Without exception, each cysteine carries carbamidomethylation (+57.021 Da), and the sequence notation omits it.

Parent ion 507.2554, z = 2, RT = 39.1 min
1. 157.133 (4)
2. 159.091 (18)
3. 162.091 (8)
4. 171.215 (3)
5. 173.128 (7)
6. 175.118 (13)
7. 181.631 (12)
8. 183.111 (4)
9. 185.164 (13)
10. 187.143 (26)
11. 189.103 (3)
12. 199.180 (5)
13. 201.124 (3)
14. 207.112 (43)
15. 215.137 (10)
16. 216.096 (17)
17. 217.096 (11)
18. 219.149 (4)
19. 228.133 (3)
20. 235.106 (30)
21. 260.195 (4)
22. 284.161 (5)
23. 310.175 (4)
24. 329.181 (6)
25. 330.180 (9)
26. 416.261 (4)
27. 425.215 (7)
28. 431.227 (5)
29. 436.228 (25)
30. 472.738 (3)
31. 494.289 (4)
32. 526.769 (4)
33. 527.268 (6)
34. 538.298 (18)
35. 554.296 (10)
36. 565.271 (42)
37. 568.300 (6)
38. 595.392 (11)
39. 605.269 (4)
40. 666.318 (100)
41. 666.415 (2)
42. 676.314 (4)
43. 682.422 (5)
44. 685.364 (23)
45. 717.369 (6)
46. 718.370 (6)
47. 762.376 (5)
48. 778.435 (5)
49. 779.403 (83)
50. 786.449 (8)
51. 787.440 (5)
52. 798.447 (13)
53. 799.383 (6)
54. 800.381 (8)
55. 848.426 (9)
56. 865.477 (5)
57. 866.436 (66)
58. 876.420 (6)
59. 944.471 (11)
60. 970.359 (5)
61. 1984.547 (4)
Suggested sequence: FSLTEFNR 0.99
Calculated mass: 1012.4978 Da
Mass error: -1.5 ppm
Backbone bonds with an ion: 6 of 7
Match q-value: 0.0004
Interpreted peaks: [(173.128, "int(SL-CO)"), (175.118, "y(1)"), (183.111, "int(SL-H2O)"), (187.143, "int(LT-CO)"), (201.124, "int(SL)"), (207.112, "a(2)"), (215.137, "int(LT)"), (217.096, "b(2)-H2O"), (235.106, "b(2)"), (330.180, "b(3)-H2O"), (431.227, "b(4)-H2O"), (436.228, "y(3)"), (565.271, "y(4)"), (666.318, "y(5)"), (762.376, "y(6)-NH3"), (779.403, "y(6)"), (848.426, "y(7)-H2O"), (866.436, "y(7)")]
Further peaks fit a co-eluting peptide: TNLFLSYR [z=2] - b(2) 216.096, b(3) 329.181, y(3) 425.215, y(4) 538.298, y(5) 685.364, y(6) 798.447

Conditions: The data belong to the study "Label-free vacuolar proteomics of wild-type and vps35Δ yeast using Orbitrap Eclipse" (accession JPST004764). Sample from Saccharomyces cerevisiae. Experimental condition: strain: BY4741; material: isolated vacuoles; genotype: vps35 deletion; time: stationary phase. Proteolysis was carried out with trypsin. For these measurements the instrument was Orbitrap Eclipse and fragmentation was done by HCD.